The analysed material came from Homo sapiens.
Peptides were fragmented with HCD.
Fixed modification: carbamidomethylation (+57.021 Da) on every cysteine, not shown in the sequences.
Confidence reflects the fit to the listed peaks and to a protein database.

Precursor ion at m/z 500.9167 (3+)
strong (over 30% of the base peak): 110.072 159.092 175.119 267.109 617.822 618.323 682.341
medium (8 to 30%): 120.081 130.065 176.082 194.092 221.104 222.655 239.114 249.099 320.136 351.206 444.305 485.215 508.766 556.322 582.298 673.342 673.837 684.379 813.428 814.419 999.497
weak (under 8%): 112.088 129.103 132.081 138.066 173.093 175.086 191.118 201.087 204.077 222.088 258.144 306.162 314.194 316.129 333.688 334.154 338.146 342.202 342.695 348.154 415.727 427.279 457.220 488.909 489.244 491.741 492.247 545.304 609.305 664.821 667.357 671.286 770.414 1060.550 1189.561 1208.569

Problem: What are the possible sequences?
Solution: {"HEAFWEQELRR": "99%"}

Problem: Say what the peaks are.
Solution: y1 175.119, y3 444.305, y3 2+ 222.655, y5 2+ 351.206, y6 2+ 415.727, y7 2+ 508.766, y8 2+ 582.298, y9 2+ 617.822, y10 2+ 682.341, b2 267.109, b3 338.146, b4 485.215, y2-NH3 314.194, y3-NH3 427.279, y4-NH3 556.322, y5-NH3 684.379, y5-H2O 2+ 342.202, y5-NH3 2+ 342.695, y6-NH3 813.428, y7-NH3 999.497, y9-NH3 2+ 609.305, y10-H2O 2+ 673.342, b2-H2O 249.099, b3-H2O 320.136, a2 239.114, a4 457.220, internal EA-CO 173.093, internal EA 201.087, internal FW-CO 306.162, internal WE 316.129, internal FW 334.154, internal EAF 348.154, imm H 110.072, imm R-NH3 112.088, imm F 120.081, imm W 159.092, y9 2+ M+1 618.323, y10-H2O 2+ M+1 673.837

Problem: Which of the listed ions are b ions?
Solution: b2, b3 and b4.

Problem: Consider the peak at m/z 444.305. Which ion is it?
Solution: What appears at m/z 444.305 is y3, namely the last 3 residues (LRR), charge 1+.